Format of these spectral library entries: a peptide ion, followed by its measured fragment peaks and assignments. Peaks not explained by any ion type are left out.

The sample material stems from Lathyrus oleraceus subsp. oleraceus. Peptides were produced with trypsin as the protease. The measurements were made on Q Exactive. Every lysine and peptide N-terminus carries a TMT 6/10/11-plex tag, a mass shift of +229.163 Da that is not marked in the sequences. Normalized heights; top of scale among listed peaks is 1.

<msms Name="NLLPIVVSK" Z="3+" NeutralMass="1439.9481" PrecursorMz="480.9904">
<mz_values>183.1492 187.1076 211.1439 230.1701 310.2116 316.2180 344.2128 376.2751 429.3020 445.2972 457.2970 463.3077 542.3868 544.3648 562.3762 570.3809 661.4429 667.4329 752.5245 780.5190</mz_values>
<intensity_values>0.10 0.01 0.05 0.22 0.01 0.04 0.31 0.18 0.21 0.02 0.74 0.51 0.08 0.03 0.34 1.00 0.14 0.10 0.07 0.18</intensity_values>
<ann>"int. LP-CO" "int. VS" "int. LP" "cleaved tag" "int. PIV" "a1" "b1" "y1" "a2" "y2-H2O" "b2" "y2" "a3" "y3-H2O" "y3" "b3" "y4" "b4" "a5" "b5"</ann>
</msms>
How sure: secure, 99%

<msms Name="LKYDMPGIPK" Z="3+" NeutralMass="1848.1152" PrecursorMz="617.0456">
<mz_values>230.1699 315.2589 343.2540 376.2751 473.3280 700.5123 740.4854 835.5801 978.6013 1081.6534 1109.6339 1263.7131 1849.1210</mz_values>
<intensity_values>0.61 0.05 0.05 0.27 0.94 0.06 0.10 0.06 1.00 0.04 0.13 0.20 0.05</intensity_values>
<ann>"cleaved tag" "a1" "b1" "y1" "y2" "b2" "y5" "a3" "b4" "a5" "b5" "b7" "prec"</ann>
</msms>
How sure: secure, 99%

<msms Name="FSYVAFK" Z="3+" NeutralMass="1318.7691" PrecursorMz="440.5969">
<mz_values>120.0810 136.0757 230.1701 349.2435 359.2486 376.2754 377.2384 436.2756 446.2599 463.2674 464.2706 523.3441 594.3809 599.3389 609.3231 627.3336 698.4074 726.4022</mz_values>
<intensity_values>0.46 0.21 0.63 0.12 0.03 0.73 0.35 0.21 0.18 0.11 1.00 0.51 0.35 0.60 0.16 0.64 0.09 0.15</intensity_values>
<ann>"Imm-F" "Imm-Y" "cleaved tag" "a1" "y1-NH3" "y1" "b1" "a2" "b2-H2O" "y6-H2O++" "b2" "y2" "y3" "a3" "b3-H2O" "b3" "a4" "b4"</ann>
</msms>
How sure: secure, 99%